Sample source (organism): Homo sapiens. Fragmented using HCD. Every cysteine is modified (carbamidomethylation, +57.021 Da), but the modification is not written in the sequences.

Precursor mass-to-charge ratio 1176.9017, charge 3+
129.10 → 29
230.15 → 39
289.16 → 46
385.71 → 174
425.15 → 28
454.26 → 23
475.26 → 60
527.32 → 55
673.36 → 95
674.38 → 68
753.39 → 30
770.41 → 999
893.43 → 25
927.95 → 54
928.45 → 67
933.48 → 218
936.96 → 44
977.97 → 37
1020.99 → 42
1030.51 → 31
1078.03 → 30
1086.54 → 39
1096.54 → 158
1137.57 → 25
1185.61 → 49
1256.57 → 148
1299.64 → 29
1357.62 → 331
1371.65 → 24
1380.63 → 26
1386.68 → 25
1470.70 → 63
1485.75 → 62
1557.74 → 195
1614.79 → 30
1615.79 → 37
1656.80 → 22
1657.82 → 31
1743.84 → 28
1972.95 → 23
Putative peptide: TKSPIFGPEEVNSVEGNSVSITCYYPPTSVNR (confidence 98%)
Calculated monoisotopic mass: 3527.6879 Da
Explained intensity: 95%
From protein: Polymeric immunoglobulin receptor (PIGR, P01833)
Protein positions: 18-49
Residues whose order the peaks leave open: T1-K2, S3-I5, G7-E10, G16-N17, P27-T28, S29-V30, N31-R32
Annotation:
230.15 b2
289.16 y2
385.71 y7++
425.15 int TCY
475.26 y4
527.32 b5
673.36 y6
674.38 b6
753.39 y7-NH3
770.41 y7
893.43 b17++
927.95 b18-H2O++
928.45 b18-NH3++
933.48 y8
936.96 b18++
977.97 b19-NH3++
1020.99 b20-H2O++
1078.03 b21-NH3++
1086.54 b10
1096.54 y9
1185.61 b11
1256.57 y10
1299.64 b12
1357.62 y11
1371.65 b25-NH3++
1386.68 b13
1470.70 y12
1485.75 b14
1557.74 y13
1614.79 b15
1615.79 b15 iso1
1656.80 y14
1743.84 y15